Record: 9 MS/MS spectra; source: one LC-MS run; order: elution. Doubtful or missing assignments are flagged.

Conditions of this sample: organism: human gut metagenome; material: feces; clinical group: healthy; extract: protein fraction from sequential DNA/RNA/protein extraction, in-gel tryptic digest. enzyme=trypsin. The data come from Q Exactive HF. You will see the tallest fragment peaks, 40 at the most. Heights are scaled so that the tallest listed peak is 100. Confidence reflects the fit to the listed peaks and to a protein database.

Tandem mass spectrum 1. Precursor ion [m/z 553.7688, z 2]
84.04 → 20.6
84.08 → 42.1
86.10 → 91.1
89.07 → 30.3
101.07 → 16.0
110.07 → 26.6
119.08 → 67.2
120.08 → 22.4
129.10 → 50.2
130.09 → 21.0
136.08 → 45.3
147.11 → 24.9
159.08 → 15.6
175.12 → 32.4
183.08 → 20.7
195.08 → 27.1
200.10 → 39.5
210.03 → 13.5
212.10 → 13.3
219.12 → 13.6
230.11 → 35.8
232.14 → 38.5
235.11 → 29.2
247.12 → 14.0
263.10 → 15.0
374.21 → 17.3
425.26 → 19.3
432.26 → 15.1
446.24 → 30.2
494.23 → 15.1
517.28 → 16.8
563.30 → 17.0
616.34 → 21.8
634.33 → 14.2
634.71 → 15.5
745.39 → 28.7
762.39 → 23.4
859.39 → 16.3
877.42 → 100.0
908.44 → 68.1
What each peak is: y1+ (147.11); y4+ (446.24); y5+ (517.28); y1-H2O+ (129.10); y1-NH3+ (130.09); y9-H2O++ (494.23); K-NH3 immonium (84.08); L/I immonium (86.10)
First choice: TTNC(cam)LAPMAK (confidence 0.70)

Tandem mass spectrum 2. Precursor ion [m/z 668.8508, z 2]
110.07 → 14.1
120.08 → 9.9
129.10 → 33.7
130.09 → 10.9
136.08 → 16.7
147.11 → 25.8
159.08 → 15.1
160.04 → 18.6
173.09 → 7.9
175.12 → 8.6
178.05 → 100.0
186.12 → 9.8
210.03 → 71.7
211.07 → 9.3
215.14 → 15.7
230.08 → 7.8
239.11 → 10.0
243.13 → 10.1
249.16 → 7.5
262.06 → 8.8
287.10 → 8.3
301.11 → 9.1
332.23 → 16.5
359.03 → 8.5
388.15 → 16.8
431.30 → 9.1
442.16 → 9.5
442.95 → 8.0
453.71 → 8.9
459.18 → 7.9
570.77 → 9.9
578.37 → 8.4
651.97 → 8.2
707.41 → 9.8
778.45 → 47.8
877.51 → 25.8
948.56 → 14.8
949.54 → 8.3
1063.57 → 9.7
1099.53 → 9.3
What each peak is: y1+ (147.11); y3+ (332.23); y4+ (431.30); y5+ (578.37); y6+ (707.41); y7+ (778.45); y8+ (877.51); y9+ (948.56); y10+ (1063.57); b2+ (159.08); b4+ (388.15); b5+ (459.18); y1-H2O+ (129.10); y1-NH3+ (130.09); b5-NH3+ (442.16); internal GND (287.10); internal NDA (301.11); F immonium (120.08)
First choice: TGNDAVAEFVGKK picked at isotope +1 (confidence 0.99)

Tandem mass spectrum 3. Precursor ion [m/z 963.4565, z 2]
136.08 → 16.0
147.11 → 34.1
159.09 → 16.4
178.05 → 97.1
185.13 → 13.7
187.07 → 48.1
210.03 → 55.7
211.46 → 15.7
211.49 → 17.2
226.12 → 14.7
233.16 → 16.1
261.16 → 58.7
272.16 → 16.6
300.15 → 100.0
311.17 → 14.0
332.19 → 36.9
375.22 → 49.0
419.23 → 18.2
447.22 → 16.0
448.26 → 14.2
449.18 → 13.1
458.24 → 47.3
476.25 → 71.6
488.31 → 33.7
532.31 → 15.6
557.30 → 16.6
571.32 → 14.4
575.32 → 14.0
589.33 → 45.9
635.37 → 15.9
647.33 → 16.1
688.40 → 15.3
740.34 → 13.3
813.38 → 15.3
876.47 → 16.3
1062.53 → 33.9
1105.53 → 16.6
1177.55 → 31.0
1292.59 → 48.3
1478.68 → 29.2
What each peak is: y1+ (147.11); y2+ (261.16); y3+ (332.19); y5+ (532.31); y6+ (647.33); y8+ (876.47); y10+ (1062.53); y11+ (1177.55); y12+ (1292.59); y13+ (1478.68); y14++ (813.38); b2+ (187.07); b3+ (300.15); b4+ (447.22); a3+ (272.16); a4+ (419.23); W immonium (159.09)
First choice: GELFWDN(deam)GETKDTVANK picked at isotope +1 (confidence 0.90)

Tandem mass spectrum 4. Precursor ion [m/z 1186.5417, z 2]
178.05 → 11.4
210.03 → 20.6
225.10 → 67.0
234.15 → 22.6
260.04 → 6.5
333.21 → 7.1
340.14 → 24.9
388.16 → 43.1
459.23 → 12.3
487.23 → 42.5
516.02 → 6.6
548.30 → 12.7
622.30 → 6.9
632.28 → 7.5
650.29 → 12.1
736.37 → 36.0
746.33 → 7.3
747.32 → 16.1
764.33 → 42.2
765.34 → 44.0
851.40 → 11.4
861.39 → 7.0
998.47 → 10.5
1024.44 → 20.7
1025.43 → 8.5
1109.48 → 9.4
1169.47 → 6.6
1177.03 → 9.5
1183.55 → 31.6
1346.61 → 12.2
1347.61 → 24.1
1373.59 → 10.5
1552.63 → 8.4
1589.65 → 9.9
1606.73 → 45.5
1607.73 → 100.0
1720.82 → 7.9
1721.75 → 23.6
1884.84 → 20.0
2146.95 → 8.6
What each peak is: y2+ (234.15); y3+ (333.21); y6+ (548.30); y8+ (736.37); y9+ (851.40); y10+ (998.47); y12+ (1183.55); y13+ (1346.61); y15+ (1606.73); b2+ (225.10); b3+ (388.16); b4+ (487.23); b5+ (650.29); b6+ (764.33); b7+ (861.39); b8+ (1024.44); b14+ (1721.75); y11-NH3+ (1109.48); b5-H2O+ (632.28); b6-H2O+ (746.33); b6-NH3+ (747.32); b9-H2O+ (1169.47); a4+ (459.23); precursor-NH3++ (1177.03); b6+ 13C (765.34); y13+ 13C (1347.61); y15+ 13C (1607.73)
First choice: HSYVYNPYYGQFDSTGGTVSK picked at isotope +2 (confidence 0.99)

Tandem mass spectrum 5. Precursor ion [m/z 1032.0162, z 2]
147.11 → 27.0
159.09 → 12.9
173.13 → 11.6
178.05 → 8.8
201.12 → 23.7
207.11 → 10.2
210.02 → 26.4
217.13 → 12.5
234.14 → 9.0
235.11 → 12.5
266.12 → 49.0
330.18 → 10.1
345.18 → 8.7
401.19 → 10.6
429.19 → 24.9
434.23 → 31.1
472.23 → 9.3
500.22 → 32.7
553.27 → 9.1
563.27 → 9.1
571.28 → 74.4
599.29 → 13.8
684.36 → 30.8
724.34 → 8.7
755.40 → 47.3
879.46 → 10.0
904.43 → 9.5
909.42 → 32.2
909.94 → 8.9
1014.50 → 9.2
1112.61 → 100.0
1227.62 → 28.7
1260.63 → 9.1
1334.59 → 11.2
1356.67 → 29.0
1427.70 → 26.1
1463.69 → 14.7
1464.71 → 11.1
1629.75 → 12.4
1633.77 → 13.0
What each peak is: y1+ (147.11); y2+ (234.14); y4+ (434.23); y5+ (571.28); y6+ (684.36); y7+ (755.40); y10+ (1112.61); y11+ (1227.62); y12+ (1356.67); y13+ (1427.70); b2+ (235.11); y3-H2O+ (345.18); y5-H2O+ (553.27); b3-H2O+ (330.18); a2+ (207.11); internal SI-CO (173.13); internal SI (201.12)
First choice: FSISNSAEDPFIAIHAESK (confidence 0.99)

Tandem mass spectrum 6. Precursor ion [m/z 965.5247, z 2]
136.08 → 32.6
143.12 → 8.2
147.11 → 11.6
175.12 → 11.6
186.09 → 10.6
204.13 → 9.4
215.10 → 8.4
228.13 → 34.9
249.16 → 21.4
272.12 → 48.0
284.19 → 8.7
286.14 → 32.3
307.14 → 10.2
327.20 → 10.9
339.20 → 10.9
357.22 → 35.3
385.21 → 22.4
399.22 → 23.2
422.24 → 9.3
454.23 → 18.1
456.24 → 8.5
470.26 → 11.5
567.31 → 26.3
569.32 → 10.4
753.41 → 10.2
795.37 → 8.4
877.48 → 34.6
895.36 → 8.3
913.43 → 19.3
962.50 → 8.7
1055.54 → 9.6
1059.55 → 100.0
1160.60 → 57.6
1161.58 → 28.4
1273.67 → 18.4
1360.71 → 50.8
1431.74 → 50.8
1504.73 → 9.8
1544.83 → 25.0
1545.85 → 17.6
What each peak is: y1+ (147.11); y2+ (307.14); y8+ (962.50); y9+ (1059.55); y10+ (1160.60); y11+ (1273.67); y12+ (1360.71); y13+ (1431.74); y14+ (1544.83); b2+ (215.10); b3+ (272.12); b4+ (385.21); b6+ (569.32); a4+ (357.22); internal GIL (284.19); internal DGI (286.14); internal DGIL (399.22)
First choice: VDGILASITPGLKEDLC(cam)K picked at isotope +1 (confidence 0.99)

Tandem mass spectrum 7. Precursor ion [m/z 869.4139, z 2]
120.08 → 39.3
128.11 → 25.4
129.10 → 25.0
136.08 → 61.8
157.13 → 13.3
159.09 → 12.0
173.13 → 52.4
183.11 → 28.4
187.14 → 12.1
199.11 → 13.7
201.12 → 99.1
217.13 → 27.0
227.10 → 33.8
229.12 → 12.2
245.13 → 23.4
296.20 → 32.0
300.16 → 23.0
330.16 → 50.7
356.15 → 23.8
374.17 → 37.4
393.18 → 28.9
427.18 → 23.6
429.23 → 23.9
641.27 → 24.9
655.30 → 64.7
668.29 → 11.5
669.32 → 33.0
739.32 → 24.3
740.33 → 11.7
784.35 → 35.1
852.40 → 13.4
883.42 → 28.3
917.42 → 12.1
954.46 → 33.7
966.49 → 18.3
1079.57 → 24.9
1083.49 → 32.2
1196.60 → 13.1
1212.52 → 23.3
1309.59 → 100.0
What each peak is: y3+ (393.18); y5+ (669.32); y8+ (954.46); y9+ (1083.49); y10+ (1212.52); y11+ (1309.59); y11++ (655.30); b2+ (201.12); b4+ (429.23); y1-H2O+ (129.10); b2-H2O+ (183.11); b3-H2O+ (296.20); a2+ (173.13); internal PE-CO (199.11); internal PE (227.10); internal LD (229.12); internal IM (245.13); internal TLD (330.16); internal PEE (356.15); internal PEES(fo)VA (641.27); Y immonium (136.08)
First choice: VTLDPEES(fo)VAYIMDK (confidence 0.85)

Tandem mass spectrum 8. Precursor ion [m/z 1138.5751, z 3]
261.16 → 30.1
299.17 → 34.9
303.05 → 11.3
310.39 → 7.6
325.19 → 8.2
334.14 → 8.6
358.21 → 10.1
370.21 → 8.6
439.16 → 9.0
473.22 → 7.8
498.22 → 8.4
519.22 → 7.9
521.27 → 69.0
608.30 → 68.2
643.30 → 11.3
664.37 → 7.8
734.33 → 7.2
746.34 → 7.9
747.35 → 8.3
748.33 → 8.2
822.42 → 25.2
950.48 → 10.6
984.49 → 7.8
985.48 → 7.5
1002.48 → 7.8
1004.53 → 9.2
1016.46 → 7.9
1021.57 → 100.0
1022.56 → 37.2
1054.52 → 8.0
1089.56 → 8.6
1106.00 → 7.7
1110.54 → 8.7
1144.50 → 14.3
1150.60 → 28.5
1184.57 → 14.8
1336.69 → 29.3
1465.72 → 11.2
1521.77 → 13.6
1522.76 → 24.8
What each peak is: y2+ (261.16); y4+ (521.27); y5+ (608.30); y7+ (822.42); y8+ (950.48); y10+ (1150.60); y12+ (1336.69); y15+ (1521.77); b3+ (299.17); b4+ (370.21); b8+ (746.34); b12+ (1184.57); y21-H2O++ (1054.52); internal FGE (334.14); b8+ 13C (747.35)
First choice: NIAAFGGDPNNITLFGESAGGASVSLQTLSPYNK picked at isotope +3 (confidence 0.90)

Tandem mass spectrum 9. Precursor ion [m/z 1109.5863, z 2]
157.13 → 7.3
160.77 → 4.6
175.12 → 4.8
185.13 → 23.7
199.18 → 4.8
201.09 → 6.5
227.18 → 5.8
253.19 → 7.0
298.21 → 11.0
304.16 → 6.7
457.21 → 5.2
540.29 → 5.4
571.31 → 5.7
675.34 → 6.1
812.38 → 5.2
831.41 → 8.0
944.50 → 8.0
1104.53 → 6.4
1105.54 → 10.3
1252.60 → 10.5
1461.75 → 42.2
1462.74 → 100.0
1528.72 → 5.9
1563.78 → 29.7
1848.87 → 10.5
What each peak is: y1+ (175.12); y2+ (304.16); y7+ (831.41); y8+ (944.50); y9+ (1104.53); y12+ (1461.75); b2+ (185.13); b3+ (298.21); a2+ (157.13); y9+ 13C (1105.54)
First choice: LALAN(deam)GLTPIFC(cam)IGEVLEER picked at isotope +2 (confidence 0.90)